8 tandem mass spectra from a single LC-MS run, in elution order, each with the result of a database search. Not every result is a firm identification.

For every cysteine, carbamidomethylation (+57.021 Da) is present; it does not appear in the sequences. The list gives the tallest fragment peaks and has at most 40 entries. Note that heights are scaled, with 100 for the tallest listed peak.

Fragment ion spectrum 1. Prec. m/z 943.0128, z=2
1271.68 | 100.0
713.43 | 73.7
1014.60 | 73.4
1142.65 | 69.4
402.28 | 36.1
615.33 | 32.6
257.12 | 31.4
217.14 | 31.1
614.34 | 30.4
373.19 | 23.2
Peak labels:
| m/z | ion |
|---|---|
| 402.28 | y3 |
| 713.43 | y6 |
| 1014.60 | y9 |
| 1142.65 | y10 |
| 1271.68 | y11 |
| 373.19 | b3 |
| 614.34 | b5 |
| 217.14 | a2 |
| 257.12 | int. QQ |
Candidates:
1. MIQQLEQSTLPVDKVR: 90%

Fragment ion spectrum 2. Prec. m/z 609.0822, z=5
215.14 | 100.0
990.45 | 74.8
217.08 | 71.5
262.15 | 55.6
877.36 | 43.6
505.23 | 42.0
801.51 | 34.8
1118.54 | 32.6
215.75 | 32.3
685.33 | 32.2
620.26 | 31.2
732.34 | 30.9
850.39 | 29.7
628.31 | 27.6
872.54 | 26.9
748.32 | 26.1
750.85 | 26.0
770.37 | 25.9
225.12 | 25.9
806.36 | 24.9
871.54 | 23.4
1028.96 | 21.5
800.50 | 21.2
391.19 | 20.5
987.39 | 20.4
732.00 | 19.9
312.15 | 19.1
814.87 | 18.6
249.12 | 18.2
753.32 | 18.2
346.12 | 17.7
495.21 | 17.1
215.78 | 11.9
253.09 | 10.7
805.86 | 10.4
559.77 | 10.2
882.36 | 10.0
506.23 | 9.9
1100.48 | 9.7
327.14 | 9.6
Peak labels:
| m/z | ion |
|---|---|
| 262.15 | y2 |
| 391.19 | y3 |
| 505.23 | y4 |
| 620.26 | y5 |
| 748.32 | y6 |
| 877.36 | y7 |
| 990.45 | y8 |
| 1118.54 | y9 |
| 559.77 | y9^2+ |
| 628.31 | y10^2+ |
| 685.33 | y11^2+ |
| 750.85 | y12^2+ |
| 814.87 | y13^2+ |
| 850.39 | y14^2+ |
| 1028.96 | y17^2+ |
| 732.00 | y18^3+ |
| 1100.48 | b9 |
| 805.86 | y13-H2O^2+ |
| 806.36 | y13-NH3^2+ |
| 225.12 | b2-H2O |
| 312.15 | b3-H2O |
| 215.14 | a2 |
| 217.08 | int. SE |
| 253.09 | int. HD |
| 346.12 | int. SEE |
| 495.21 | int. IHDE |
Candidates:
1. ELSEEFIHDELAQMNHKIEQDNESR: 99%

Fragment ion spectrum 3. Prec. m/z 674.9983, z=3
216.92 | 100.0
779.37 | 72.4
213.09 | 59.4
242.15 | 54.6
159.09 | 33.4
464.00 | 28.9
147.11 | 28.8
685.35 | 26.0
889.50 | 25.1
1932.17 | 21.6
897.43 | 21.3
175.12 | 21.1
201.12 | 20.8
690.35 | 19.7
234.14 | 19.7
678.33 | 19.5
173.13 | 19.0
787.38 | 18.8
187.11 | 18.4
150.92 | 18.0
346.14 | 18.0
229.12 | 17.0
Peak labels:
| m/z | ion |
|---|---|
| 147.11 | y1 |
| 234.14 | y2 |
| 678.33 | y6 |
| 779.37 | y7 |
| 242.15 | b2 |
| 685.35 | b7 |
| 897.43 | b9 |
Candidates:
1. LQVGDTAPDFSLTDTDLSK: 90%

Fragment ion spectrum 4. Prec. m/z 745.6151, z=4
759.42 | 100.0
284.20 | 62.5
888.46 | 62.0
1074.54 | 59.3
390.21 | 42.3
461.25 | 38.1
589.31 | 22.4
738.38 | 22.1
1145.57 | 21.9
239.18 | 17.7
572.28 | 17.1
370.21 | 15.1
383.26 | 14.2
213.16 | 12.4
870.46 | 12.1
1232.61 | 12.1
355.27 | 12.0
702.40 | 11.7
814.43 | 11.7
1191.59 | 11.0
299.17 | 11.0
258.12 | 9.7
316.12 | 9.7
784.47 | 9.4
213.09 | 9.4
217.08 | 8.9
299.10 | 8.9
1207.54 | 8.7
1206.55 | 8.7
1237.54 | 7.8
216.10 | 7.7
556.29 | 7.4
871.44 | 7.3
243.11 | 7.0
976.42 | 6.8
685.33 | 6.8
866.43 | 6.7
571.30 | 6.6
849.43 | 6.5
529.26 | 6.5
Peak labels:
| m/z | ion |
|---|---|
| 390.21 | y3 |
| 461.25 | y4 |
| 589.31 | y5 |
| 702.40 | y6 |
| 759.42 | y7 |
| 888.46 | y8 |
| 1074.54 | y9 |
| 1145.57 | y10 |
| 1232.61 | y11 |
| 284.20 | b3 |
| 383.26 | b4 |
| 814.43 | b9 |
| 572.28 | y5-NH3 |
| 870.46 | y8-H2O |
| 871.44 | y8-NH3 |
| 529.26 | y9-NH3^2+ |
| 355.27 | a4 |
| 213.16 | int. IV |
| 216.10 | int. QS |
| 217.08 | int. TD |
| 243.11 | int. NQ |
| 258.12 | int. AW |
| 299.17 | int. GLQ |
| 370.21 | int. GLQA |
Candidates:
1. VAIVTDTGGVDDKSFNQSAWEGLQAWGK: 90%

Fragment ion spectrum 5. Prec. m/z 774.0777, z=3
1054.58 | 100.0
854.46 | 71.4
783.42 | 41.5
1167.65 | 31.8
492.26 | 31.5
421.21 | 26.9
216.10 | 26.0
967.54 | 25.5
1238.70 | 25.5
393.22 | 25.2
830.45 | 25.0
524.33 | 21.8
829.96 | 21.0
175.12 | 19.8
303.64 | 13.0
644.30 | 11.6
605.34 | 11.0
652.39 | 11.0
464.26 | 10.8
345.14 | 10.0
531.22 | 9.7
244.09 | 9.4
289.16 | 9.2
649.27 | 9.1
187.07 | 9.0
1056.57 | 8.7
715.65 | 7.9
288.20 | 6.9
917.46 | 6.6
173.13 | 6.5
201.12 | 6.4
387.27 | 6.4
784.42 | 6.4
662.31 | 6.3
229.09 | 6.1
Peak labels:
| m/z | ion |
|---|---|
| 175.12 | y1 |
| 288.20 | y2 |
| 387.27 | y3 |
| 524.33 | y4 |
| 652.39 | y5 |
| 783.42 | y6 |
| 854.46 | y7 |
| 967.54 | y8 |
| 1054.58 | y9 |
| 1167.65 | y10 |
| 1238.70 | y11 |
| 829.96 | y15^2+ |
| 216.10 | b3 |
| 345.14 | b4 |
| 662.31 | b7 |
| 531.22 | b6-H2O |
| 644.30 | b7-H2O |
| 173.13 | int. IS-CO |
| 187.07 | int. GE |
| 201.12 | int. IS |
| 244.09 | int. GGE |
| 421.21 | int. GLPH(+15.99) |
| 492.26 | int. PH(+15.99)GLA |
| 605.34 | int. PH(+15.99)GLAI |
| 830.45 | y15^2+ isotope |
Candidates:
1. TGGEFGLPH(+15.99)GLAISIAMQHVIR: 70%
2. TGGEFGLP(+15.99)HGLAISIAMQHVIR: 30%

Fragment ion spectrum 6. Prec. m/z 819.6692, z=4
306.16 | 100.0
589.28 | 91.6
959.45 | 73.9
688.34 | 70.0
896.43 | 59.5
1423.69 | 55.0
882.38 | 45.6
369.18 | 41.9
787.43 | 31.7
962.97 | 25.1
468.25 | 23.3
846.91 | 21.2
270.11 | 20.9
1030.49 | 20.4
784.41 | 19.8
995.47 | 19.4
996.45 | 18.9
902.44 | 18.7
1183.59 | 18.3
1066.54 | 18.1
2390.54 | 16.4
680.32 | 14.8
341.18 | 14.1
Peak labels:
| m/z | ion |
|---|---|
| 306.16 | y2 |
| 589.28 | y5 |
| 688.34 | y6 |
| 787.43 | y7 |
| 902.44 | y8 |
| 959.45 | y9 |
| 1030.49 | y10 |
| 1423.69 | b13 |
| 846.91 | b16^2+ |
| 896.43 | b17^2+ |
| 270.11 | int. PGD |
| 369.18 | int. VPGD |
| 468.25 | int. PGDVV |
Candidates:
1. DGHVTEIDSKELVPGDVVLLEAGDVVPADMR: 90%

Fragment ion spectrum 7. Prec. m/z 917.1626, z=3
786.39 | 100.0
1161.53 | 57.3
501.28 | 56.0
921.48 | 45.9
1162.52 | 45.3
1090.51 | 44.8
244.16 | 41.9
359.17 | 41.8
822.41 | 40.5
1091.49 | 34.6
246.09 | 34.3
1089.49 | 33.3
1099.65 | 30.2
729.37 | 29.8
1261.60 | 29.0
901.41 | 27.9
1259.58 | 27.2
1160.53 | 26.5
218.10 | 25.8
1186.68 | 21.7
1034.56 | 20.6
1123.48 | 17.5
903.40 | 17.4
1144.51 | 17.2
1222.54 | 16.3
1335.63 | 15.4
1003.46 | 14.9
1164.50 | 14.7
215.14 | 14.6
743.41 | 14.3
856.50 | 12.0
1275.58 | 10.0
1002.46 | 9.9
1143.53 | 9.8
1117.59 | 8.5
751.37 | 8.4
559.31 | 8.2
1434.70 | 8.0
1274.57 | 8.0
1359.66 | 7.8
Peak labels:
| m/z | ion |
|---|---|
| 244.16 | y2 |
| 1099.65 | y10 |
| 1186.68 | y11 |
| 751.37 | b7 |
| 822.41 | b8 |
| 921.48 | b9 |
| 1034.56 | b10 |
| 1117.59 | b11-H2O |
| 559.31 | b11-H2O^2+ |
Candidates:
1. LSNHDALAVLTLDEASPVTVQFAIPK: 90%
Likely also present: NMITGAAQMDGAILVVASTDGPMPQTR (3+, m/z 915.78): b2 246.09, b3 359.17, y4 501.28, y6 729.37, y7 786.39, y8 901.41, y9 1002.46, y10 1089.49, y11 1160.53

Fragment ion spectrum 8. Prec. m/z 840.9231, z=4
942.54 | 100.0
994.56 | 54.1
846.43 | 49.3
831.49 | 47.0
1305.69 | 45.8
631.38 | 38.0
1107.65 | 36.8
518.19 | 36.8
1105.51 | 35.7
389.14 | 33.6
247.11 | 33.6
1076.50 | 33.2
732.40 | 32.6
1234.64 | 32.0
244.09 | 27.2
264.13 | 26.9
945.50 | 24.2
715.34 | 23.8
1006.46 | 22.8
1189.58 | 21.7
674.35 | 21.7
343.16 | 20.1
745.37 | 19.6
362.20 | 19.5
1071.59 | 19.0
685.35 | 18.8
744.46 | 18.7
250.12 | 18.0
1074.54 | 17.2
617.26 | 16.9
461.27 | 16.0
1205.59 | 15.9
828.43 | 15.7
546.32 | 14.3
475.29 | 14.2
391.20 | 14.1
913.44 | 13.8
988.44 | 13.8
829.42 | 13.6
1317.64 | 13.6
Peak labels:
| m/z | ion |
|---|---|
| 461.27 | y4 |
| 631.38 | y6 |
| 744.46 | y7 |
| 831.49 | y8 |
| 994.56 | y9 |
| 1107.65 | y10 |
| 846.43 | b7 |
| 1305.69 | y23-H2O^2+ |
| 389.14 | b3-NH3 |
| 518.19 | b4-NH3 |
| 617.26 | b5-NH3 |
| 715.34 | b6-H2O |
| 828.43 | b7-H2O |
| 829.42 | b7-NH3 |
| 264.13 | a2 |
| 244.09 | int. NE |
| 343.16 | int. NEV |
Candidates:
1. QYNEVVLMADENNKIDDYVLYSLGIKDAK: 90%
Likely also present: GLSAEQVSSM(+15.99)VIAYEPIWAIGTGK (3+, m/z 841.76): y4 362.20, y5 475.29, y6 546.32, b7 685.35, y7 732.40, y9 942.54, b10 1006.46, b11 1105.51, y11 1234.64

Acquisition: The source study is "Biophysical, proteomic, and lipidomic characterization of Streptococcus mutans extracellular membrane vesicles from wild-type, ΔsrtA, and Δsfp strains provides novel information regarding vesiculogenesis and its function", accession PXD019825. The origin of the sample is Streptococcus mutans serotype C. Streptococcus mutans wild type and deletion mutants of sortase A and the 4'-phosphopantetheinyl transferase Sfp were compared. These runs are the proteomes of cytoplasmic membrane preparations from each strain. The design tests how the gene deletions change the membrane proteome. The enzyme used for digestion was trypsin. Spectra were acquired on Q Exactive HF.